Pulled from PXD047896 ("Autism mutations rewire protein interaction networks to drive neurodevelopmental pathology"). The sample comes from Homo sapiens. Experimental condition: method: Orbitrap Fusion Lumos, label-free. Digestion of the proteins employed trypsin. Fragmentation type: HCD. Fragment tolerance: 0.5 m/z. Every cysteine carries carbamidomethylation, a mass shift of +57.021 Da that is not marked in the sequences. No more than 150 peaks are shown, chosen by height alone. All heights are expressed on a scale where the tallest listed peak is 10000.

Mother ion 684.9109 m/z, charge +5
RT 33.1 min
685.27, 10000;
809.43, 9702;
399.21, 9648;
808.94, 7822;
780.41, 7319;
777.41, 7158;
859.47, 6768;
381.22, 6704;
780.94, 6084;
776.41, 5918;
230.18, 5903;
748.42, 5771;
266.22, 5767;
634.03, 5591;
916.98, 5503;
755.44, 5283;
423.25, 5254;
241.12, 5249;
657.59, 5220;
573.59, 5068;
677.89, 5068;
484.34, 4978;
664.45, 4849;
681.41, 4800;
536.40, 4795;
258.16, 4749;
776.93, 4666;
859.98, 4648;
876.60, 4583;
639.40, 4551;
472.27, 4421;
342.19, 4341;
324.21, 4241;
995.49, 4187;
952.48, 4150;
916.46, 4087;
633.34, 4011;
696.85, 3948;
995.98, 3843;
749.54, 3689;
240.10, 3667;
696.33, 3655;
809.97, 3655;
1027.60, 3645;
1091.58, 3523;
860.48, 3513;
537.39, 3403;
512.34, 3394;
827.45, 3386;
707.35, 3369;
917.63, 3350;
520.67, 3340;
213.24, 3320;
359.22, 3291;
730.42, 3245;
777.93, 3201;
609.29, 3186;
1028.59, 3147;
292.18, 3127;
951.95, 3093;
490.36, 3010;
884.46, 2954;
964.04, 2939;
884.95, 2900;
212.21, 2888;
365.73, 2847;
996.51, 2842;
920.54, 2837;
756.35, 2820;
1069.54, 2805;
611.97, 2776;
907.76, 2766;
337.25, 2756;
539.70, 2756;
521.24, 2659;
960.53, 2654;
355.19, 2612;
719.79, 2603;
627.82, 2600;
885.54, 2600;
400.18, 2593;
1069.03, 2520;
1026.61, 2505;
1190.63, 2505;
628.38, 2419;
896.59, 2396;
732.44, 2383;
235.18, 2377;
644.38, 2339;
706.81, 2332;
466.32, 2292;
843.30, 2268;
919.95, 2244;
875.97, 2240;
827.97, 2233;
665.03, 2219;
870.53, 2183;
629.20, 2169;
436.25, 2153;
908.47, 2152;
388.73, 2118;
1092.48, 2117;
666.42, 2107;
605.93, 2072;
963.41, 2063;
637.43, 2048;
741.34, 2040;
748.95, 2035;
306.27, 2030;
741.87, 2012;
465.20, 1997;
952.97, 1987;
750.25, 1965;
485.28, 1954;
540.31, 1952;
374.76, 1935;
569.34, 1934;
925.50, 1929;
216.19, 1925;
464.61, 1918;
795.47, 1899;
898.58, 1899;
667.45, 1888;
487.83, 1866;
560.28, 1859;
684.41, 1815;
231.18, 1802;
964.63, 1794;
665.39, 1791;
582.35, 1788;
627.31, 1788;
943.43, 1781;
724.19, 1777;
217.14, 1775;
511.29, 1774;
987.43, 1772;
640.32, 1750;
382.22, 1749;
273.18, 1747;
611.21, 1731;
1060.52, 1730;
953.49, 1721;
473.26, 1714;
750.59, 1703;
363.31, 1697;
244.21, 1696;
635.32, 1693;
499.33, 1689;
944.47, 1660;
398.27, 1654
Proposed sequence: QETGIAGHPTYQFSAN[Deamidated]TGPAHYMTEGHLTM[Oxidation]R
Estimated probability: 0.25
Competing matches: QETGIAGHPTYQ[Deamidated]FSANTGPAHYMTEGHLTM[Oxidation]R [0.20]; QETGIAGHPTYQFSANTGPAHYMTEGHLTM[Oxidation]R via the M+1 peak [0.05]
Measured neutral mass: 3419.518 Da
What each peak is (first sequence): 859.47 = y_7 or y_15++, 230.18 = a_2, 916.98 = y_16++ or b_26+++, 423.25 = y_3, 681.41 = precursor-H2O^5, 536.40 = y_4, 258.16 = b_2, 952.48 = y_17++, 995.98 = y_18++, 1091.58 = y_9, 359.22 = b_3, 730.42 = y_6, 1069.54 = y_19++, 960.53 = y_8, 1092.48 = y_9 isotope, 582.35 = b_6-H2O, 511.29 = b_5-H2O